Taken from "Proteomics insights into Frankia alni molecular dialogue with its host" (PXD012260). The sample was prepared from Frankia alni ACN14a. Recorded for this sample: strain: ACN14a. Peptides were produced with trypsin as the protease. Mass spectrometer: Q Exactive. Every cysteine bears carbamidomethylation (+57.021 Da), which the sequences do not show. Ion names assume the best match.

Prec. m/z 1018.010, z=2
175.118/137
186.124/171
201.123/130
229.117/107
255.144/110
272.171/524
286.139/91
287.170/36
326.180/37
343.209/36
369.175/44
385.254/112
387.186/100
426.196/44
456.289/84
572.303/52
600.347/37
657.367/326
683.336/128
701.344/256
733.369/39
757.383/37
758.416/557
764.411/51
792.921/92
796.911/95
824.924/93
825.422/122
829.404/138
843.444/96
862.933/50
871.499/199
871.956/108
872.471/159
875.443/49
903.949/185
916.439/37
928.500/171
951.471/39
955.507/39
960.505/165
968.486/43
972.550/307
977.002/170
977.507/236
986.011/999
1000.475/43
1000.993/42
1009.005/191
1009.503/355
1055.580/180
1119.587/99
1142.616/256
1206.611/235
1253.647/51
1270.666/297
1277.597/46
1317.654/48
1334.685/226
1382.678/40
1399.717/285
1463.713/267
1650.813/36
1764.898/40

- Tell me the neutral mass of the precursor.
  2034.005 Da, obtained as 2 × (m/z − 1.00728).

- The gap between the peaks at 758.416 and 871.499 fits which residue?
  Difference 113.083, in line with leucine or isoleucine (L/I) (residue mass 113.084).

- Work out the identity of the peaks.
  y1 175.118, y2 272.171, y3 385.254, y4 456.289, y6 600.347, y7 657.367, y8 758.416, y9 871.499, y10 972.550, y11 1119.587, y12 1206.611, y13 1334.685, y14 1463.713, y16^2 824.924, y17^2 875.443, y18^2 903.949, y19^2 960.505, b2 229.117, b3 286.139, b4 387.186, b6 572.303, b7 701.344, b8 829.404, b9 916.439, b12 1277.597, y2-NH3 255.144, y10-NH3 955.507, y11-CH4SO 1055.580, y12-CH4SO 1142.616, y13-CH4SO 1270.666, y13-NH3 1317.654, y14-CH4SO 1399.717, y16-CH4SO^2 792.921, y17-CH4SO^2 843.444, y18-CH4SO^2 871.956, y19-CH4SO^2 928.500, b4-H2O 369.175, b5-H2O 426.196, b7-H2O 683.336, a2 201.123, p-CH4SO^2 986.011, p-H2O^2 1009.005, p-NH3^2 1009.503, int GK 186.124, int TGK 287.170, y16^2 13C 825.422

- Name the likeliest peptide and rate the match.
  DLGTGKEQSM(+15.99)TITGGSALPR
Posterior probability: 99%

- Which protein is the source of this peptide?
  Chaperone protein DnaK (dnaK, Q0RBC4), residues 463 to 482.

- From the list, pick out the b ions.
  b2, b3, b4, b6, b7, b8, b9 and b12.

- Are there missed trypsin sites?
  Missed cleavages: 1; C-terminal to K6.

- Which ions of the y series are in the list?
  y1, y2, y3, y4, y6, y7, y8, y9, y10, y11, y12, y13, y14, y16, y17, y18 and y19.